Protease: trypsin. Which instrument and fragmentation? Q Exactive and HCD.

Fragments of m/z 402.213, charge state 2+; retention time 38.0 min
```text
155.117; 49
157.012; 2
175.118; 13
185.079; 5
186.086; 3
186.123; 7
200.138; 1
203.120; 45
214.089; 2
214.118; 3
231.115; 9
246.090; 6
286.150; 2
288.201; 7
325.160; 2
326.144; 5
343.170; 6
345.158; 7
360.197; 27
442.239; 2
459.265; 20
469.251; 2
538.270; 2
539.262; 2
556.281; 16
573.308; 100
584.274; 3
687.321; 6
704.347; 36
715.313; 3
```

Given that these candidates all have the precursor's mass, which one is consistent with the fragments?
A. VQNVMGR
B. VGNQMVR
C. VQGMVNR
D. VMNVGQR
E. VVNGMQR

D fits best. Matched b and y ions per candidate: 2 for A, 2 for B, 2 for C, 7 for D and 2 for E.

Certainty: almost certain
Matched peaks:
m/z 175.118: y1
m/z 186.086: internal GQ
m/z 186.123: internal NV-CO
m/z 203.120: a2
m/z 214.118: internal NV
m/z 231.115: b2
m/z 246.090: internal MN
m/z 286.150: y2-NH3
m/z 343.170: y3-NH3
m/z 345.158: b3
m/z 360.197: y3
m/z 442.239: y4-NH3
m/z 459.265: y4
m/z 556.281: y5-NH3
m/z 573.308: y5
m/z 687.321: y6-NH3
m/z 704.347: y6